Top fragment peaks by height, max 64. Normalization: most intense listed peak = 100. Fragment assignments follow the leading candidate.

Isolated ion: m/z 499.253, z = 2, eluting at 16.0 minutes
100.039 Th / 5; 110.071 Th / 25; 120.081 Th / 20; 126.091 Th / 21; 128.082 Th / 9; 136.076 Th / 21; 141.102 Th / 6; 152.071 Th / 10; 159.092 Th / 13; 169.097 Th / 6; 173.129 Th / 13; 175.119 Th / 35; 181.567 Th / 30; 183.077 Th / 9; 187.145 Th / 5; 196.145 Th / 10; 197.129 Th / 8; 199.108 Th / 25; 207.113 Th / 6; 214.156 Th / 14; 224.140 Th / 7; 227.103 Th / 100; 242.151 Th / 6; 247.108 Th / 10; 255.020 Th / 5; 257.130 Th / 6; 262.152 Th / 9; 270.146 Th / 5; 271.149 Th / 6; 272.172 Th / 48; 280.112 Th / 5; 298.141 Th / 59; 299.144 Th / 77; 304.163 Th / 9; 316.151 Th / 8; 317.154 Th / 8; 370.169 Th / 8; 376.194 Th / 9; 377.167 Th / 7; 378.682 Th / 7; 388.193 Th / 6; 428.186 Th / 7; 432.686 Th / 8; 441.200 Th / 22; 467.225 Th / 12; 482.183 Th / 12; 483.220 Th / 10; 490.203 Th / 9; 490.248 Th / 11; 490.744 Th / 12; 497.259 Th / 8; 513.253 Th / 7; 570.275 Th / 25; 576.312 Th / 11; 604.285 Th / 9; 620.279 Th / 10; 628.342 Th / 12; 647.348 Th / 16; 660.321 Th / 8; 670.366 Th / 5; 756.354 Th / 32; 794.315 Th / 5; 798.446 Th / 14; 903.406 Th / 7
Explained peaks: 175.119 -> y1 +R, 376.194 -> y3 +SN, 513.253 -> y4 +H, 257.130 -> y4(2+), 570.275 -> y5 +G, 756.354 -> y6 +W, 378.682 -> y6(2+), 242.151 -> b2 +QL, 370.169 -> y6-NH3(2+), 224.140 -> b2-H2O, 214.156 -> a2, 490.248 -> parent-H2O(2+), 490.744 -> parent-NH3(2+), 110.071 -> Imm-H, 159.092 -> Imm-W
First choice: QLWGHSNR
Conf.: 0.99
Elemental formula: C43H64N16O12
Calculated mass: 996.4890 Da
Intensity explained: 23%
From protein: U3 small nucleolar RNA-associated protein 21 (UTP21, Q06078)
Location: 580-587
Order not shown by the fragments: Q1-L2, S6-N7

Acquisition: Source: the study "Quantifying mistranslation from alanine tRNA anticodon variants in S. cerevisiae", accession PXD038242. Species of origin: Saccharomyces cerevisiae. Conditions of this sample: material: cells; medium: medium lacking leucine and uracil. The proteins underwent trypsin digestion. The instrument in this experiment was Orbitrap Eclipse; ions were fragmented by HCD.